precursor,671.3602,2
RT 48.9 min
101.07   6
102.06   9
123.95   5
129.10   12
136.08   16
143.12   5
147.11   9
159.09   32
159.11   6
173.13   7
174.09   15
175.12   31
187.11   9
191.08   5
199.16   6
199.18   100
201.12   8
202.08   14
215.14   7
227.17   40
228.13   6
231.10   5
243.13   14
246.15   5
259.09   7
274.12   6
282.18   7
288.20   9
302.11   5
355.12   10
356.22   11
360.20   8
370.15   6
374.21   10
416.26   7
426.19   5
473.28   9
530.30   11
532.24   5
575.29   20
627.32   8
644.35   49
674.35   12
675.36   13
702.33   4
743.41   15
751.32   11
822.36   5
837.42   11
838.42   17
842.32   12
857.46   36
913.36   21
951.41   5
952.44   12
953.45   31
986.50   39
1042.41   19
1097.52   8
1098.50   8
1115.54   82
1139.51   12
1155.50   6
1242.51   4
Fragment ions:
175.12	y1 +R
288.20	y2 +L
416.26	y3 +Q
530.30	y4 +N
644.35	y5 +N
743.41	y6 +V
857.46	y7 +N
986.50	y8 +E
1115.54	y9 +E
227.17	b2 +LI
356.22	b3 +E
627.32	y5-NH3
1097.52	y9-H2O
199.18	a2
215.14	internal IE-CO
231.10	internal EE-CO
243.13	internal IE
259.09	internal EE
101.07	imm Q
102.06	imm E
First choice: LIEENVNNQLR (99%)
Explained intensity: 52% | Bond coverage: 9 of 10 | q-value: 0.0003 | Organism: Marchantia polymorpha | Neutral mass: 1340.706 Da | Order not fixed by the main ion series: none

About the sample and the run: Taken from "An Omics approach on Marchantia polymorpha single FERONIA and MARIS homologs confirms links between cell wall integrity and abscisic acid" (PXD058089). The sample originates from Marchantia polymorpha. Conditions of this sample: run type: fraction series; material: thallus with rhizoids; pooled conditions: Tak-1, Tak-2, Mpfer-1, Mpmri-1; extract: strong cation exchange fractionation; fraction: SCX fraction 5. Protein digestion was performed with trypsin. Fragmentation: HCD; instrument: Q Exactive Plus.